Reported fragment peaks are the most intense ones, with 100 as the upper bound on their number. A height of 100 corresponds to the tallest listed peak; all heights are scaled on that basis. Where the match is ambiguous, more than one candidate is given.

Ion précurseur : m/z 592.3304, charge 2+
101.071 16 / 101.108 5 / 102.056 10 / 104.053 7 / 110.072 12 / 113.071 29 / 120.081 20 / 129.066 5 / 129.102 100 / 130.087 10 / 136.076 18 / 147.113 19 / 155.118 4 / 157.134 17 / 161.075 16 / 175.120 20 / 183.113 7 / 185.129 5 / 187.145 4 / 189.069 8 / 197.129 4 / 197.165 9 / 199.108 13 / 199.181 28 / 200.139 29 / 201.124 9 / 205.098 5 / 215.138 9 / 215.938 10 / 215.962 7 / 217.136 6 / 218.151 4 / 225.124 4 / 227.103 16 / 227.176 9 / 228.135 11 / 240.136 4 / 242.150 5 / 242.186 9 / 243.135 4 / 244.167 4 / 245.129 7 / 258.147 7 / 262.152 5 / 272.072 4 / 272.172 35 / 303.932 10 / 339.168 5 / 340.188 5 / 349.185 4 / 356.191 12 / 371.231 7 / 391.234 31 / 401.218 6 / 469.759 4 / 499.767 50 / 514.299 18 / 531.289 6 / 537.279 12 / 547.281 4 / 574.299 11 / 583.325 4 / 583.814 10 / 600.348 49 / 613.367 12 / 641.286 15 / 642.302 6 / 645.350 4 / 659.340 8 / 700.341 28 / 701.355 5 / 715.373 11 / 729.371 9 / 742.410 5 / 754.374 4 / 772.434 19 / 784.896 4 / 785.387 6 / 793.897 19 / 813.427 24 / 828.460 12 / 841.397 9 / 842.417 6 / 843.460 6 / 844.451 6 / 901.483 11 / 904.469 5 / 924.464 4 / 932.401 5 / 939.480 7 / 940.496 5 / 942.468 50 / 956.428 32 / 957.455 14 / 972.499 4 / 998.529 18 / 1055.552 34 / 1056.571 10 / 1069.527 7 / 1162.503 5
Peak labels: y1 175.12 | y2 262.15 | y4 537.28 | y5 700.34 | y6 813.43 | y7 942.47 | y8 1055.55 | b2 242.19 | b3 371.23 | y2-NH3 245.13 | y7-H2O 924.46 | a1 101.11 | parent-H2O++ 583.33 | parent-NH3++ 583.81 | imm Q 101.07 | imm E 102.06 | imm F 120.08 | imm Y 136.08
ID: KLEIYFQSR
Match probability: 99%
Modified residues: none; Elemental formula: C55H86N14O15; Mass error: +5.5 ppm; Explained intensity: 22%; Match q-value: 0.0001; Observed mass: 1182.646 Da; Order taken from the database: F6-Q7

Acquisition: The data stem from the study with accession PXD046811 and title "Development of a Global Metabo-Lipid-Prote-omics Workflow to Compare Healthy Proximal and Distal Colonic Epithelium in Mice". The biological material was derived from Mus musculus. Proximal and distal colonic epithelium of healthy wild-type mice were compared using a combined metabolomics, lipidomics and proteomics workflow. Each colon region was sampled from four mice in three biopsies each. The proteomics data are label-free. Recorded for this sample: genotype: wild type; health: healthy. Proteolytic enzyme: trypsin. Fragmentation: HCD; instrument: Q Exactive HF-X.